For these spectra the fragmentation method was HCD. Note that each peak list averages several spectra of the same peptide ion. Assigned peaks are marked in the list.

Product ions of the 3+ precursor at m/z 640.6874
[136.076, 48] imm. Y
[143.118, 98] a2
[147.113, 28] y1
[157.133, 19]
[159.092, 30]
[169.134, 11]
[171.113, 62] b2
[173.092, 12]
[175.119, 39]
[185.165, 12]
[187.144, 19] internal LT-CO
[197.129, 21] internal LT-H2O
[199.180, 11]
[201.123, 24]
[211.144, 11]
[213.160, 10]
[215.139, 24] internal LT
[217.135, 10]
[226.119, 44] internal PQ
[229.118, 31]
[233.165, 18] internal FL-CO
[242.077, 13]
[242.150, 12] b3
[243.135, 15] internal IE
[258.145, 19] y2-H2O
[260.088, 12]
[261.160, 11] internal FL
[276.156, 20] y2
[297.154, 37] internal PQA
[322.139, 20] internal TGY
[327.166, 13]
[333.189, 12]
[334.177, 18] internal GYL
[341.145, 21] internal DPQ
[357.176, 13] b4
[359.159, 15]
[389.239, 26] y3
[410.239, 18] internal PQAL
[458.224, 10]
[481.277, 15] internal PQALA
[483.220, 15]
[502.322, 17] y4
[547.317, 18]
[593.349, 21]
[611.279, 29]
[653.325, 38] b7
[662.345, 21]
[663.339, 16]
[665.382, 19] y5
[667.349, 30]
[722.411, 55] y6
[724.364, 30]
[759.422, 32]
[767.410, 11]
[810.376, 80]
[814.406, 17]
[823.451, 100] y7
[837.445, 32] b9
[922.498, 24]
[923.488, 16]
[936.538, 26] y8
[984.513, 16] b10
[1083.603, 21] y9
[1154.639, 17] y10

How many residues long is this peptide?
18 residues.

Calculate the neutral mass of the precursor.
Applying (m/z − 1.00728) × 3 yields 1919.040 Da.

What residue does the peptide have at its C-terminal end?
Lysine (K).

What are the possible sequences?
AVADPQALAFLTGYLIEK, 99%

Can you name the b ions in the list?
b2, b3, b4, b7, b9 and b10.

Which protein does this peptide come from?
Putative membrane-bound redox modulator Alx (alx, P42601), residues 70 to 87.

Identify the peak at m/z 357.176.
The ion observed at m/z 357.176 is b4. It represents the first 4 residues (AVAD), charge 1+.